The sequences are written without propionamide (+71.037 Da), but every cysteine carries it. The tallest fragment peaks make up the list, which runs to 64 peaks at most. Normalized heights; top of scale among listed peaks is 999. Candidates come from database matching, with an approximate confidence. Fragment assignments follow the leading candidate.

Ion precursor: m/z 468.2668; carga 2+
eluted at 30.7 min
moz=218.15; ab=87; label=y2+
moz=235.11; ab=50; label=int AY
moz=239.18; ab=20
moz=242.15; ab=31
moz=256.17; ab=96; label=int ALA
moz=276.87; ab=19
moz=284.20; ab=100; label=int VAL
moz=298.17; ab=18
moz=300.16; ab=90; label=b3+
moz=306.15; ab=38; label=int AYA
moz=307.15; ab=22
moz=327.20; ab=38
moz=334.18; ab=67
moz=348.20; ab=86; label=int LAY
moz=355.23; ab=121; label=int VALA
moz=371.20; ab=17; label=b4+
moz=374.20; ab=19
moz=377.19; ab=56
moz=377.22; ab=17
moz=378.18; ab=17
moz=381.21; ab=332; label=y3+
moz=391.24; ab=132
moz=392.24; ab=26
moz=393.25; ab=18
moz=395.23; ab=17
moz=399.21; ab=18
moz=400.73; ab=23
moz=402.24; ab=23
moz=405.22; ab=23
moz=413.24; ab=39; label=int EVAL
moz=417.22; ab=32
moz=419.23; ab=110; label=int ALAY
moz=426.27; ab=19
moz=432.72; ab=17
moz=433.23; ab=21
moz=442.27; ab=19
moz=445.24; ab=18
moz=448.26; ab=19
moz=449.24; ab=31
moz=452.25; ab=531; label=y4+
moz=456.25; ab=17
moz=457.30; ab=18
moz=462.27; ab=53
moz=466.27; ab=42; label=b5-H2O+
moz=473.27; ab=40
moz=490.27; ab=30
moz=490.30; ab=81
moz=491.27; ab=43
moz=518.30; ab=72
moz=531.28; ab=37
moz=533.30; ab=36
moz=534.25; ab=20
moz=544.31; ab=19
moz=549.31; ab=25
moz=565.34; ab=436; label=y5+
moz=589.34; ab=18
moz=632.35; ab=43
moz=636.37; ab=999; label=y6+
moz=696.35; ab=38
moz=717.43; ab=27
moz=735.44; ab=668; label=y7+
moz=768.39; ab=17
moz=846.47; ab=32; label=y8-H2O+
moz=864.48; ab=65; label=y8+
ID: AEVALAYAK, 99%
Modified residues: none
Elemental formula: C43H70N10O13
Calculated mass: 934.5124 Da
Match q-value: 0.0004
Taxon: Homo sapiens
Observed mass: 934.519 Da
Residues whose order the peaks leave open: A8-K9

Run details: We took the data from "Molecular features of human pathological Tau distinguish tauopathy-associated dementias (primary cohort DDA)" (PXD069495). The sample is from Homo sapiens. Recorded for this sample: material: cerebral cortex; clinical group: Alzheimer disease; extract: sarkosyl-insoluble fraction. Digest: trypsin. MS used: timsTOF Pro.